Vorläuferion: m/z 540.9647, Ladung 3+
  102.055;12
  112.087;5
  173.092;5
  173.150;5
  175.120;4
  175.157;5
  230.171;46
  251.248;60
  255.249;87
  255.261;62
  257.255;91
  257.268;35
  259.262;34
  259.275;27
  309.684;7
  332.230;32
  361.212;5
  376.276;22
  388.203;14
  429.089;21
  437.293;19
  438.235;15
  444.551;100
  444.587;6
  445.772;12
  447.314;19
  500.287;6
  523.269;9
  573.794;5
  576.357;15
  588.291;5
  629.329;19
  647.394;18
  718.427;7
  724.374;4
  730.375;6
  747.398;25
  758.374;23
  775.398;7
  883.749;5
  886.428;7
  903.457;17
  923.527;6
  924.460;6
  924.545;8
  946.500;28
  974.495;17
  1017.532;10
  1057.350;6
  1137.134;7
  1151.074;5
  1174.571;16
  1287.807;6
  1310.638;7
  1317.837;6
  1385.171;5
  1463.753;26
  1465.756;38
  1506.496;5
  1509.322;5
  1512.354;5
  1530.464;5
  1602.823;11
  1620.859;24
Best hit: [TMT6plex]-MREEQAAEAK[TMT6plex] [very high]
PTMs: a TMT 6/10/11-plex tag on the N-terminus and a TMT 6/10/11-plex tag on K10; Molecular formula: C62[13C]8H119N17[15N]2O22S; Precursor error: +1.0 ppm; Protein's organism: Cyprinodon variegatus; Order not fixed by the main ion series: R2-E4
Peak identities: [(376.276, "y1 +K[TMT6plex]"), (447.314, "y2 +A"), (576.357, "y3 +E"), (647.394, "y4 +A"), (718.427, "y5 +A"), (361.212, "b1 +[TMT6plex]-M"), (775.398, "b4 +REE"), (388.203, "b4²⁺"), (903.457, "b5 +Q"), (974.495, "b6 +A"), (523.269, "b7²⁺ +A"), (1174.571, "b8 +E"), (500.287, "b2-NH3"), (629.329, "b3-NH3"), (758.374, "b4-NH3"), (886.428, "b5-NH3"), (747.398, "a4"), (946.500, "a6"), (102.055, "imm. E"), (112.087, "imm. R-NH3"), (230.171, "tag ion")]

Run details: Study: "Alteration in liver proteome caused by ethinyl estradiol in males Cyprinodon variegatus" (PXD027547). The sample material stems from Cyprinodon variegatus. The peptides come from proteins digested with trypsin. The data come from LTQ Orbitrap Elite.